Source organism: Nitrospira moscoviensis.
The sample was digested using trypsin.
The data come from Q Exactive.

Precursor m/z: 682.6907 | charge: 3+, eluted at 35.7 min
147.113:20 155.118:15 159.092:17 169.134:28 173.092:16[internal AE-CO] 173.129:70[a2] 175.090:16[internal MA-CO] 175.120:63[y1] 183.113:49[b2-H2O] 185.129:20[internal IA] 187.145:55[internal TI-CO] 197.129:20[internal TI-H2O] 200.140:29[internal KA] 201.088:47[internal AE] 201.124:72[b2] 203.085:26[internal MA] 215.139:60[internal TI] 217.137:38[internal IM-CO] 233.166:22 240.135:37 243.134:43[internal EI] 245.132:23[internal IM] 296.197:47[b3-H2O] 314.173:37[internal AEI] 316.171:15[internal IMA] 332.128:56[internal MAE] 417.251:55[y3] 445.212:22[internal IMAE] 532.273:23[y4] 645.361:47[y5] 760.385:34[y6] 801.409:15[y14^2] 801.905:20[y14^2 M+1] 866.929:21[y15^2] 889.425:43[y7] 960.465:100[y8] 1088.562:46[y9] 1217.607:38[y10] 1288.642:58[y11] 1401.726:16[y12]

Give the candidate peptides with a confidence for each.
1. VTIMAEIAEKAEDIDIER	confident, 99%